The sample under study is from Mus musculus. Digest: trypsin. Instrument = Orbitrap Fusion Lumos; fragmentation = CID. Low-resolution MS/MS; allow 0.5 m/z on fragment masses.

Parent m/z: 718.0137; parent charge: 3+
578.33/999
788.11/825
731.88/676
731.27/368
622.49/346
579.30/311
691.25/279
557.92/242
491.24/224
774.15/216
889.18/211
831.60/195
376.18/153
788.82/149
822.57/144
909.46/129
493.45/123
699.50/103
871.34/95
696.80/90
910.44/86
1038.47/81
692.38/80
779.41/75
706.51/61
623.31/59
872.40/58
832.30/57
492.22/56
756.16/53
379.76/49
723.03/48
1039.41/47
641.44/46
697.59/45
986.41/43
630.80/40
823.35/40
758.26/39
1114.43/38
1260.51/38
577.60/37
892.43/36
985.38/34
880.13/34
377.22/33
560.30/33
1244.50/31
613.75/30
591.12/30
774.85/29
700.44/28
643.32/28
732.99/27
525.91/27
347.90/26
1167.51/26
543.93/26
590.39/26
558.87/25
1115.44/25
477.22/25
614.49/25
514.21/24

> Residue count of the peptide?
Residue count: 13.

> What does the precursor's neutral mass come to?
2151.019 Da. Working: subtract the proton mass 1.00728 from the m/z, then multiply by 3.

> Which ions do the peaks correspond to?
376.18 y1
379.76 b4++
491.24 y2
492.22 y2 M+1
493.45 b6++
514.21 b2
557.92 b7++
560.30 y3-H2O
578.33 y3
579.30 y3 M+1
622.49 b8++
641.44 y8++
643.32 b3
691.25 y4
692.38 y4 M+1
731.27 b9++
758.26 b4
788.11 b10++
822.57 b11-H2O++
831.60 b11++
871.34 b5
872.40 b5 M+1
889.18 b12++
892.43 y5-NH3
909.46 y5
910.44 y5 M+1
985.38 b6
1038.47 y6
1039.41 y6 M+1
1114.43 b7
1115.44 b7 M+1
1167.51 y7

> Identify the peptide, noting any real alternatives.
[TMT6plex]-M[Oxidation]HEDINEEW[Dioxidation]ISDK[TMT6plex], strong, 90%

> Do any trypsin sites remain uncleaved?
No site was missed.

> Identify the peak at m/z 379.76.
The peak at m/z 379.76 belongs to b4++, i.e. the first 4 residues (MHED), charge 2+.